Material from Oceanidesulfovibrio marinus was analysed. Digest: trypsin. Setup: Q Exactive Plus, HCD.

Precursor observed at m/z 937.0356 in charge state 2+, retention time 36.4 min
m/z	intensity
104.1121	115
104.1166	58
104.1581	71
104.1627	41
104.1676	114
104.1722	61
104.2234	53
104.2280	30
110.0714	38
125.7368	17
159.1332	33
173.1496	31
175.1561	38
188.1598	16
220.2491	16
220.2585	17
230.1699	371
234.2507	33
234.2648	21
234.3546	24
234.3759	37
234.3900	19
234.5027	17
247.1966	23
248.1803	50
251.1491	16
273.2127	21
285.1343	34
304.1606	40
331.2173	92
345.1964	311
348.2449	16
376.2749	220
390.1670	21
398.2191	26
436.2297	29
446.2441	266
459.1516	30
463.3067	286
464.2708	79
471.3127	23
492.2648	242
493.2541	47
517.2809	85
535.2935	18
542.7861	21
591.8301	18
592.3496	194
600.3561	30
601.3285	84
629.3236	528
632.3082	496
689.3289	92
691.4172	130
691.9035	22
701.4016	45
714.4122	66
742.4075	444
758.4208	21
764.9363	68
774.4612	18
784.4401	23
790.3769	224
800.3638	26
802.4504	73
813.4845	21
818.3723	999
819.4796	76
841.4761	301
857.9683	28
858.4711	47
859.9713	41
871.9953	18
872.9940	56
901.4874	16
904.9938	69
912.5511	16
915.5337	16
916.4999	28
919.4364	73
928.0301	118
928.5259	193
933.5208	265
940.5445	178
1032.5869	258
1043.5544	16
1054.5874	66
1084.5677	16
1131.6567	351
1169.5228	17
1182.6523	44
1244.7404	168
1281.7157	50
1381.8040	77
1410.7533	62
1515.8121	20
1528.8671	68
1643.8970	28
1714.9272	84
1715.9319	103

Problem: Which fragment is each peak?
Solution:
376.2749  y_1 +K(tmt)
463.3067  y_2 +S
592.3496  y_3 +E
691.4172  y_4 +V
819.4796  y_5 +Q
933.5208  y_6 +N
1032.5869  y_7 +V
1131.6567  y_8 +V
1244.7404  y_9 +I
1381.8040  y_10 +H
1528.8671  y_11 +F
764.9363  y_11^2
345.1964  b_1 +(tmt)-D
492.2648  b_2 +F
629.3236  b_3 +H
742.4075  b_4 +I
841.4761  b_5 +V
940.5445  b_6 +V
1054.5874  b_7 +N
1182.6523  b_8 +Q
591.8301  b_8^2
1281.7157  b_9 +V
1410.7533  b_10 +E
802.4504  y_5-17
916.4999  y_6-17
464.2708  a_2
601.3285  a_3
714.4122  a_4
813.4845  a_5
912.5511  a_6
928.0301  parent-18^2
928.5259  parent-17^2
251.1491  HI internal
285.1343  FH internal
398.2191  FHI internal
110.0714  immonium H
230.1699  whole tag

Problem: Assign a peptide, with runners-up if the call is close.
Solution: (tmt)-DFHIVVNQVESK(tmt)
Confidence in the match: 0.99

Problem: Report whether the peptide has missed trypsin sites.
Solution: None.

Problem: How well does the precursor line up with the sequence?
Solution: The calculated m/z comes out at 937.0328, for an error of +3.0 ppm.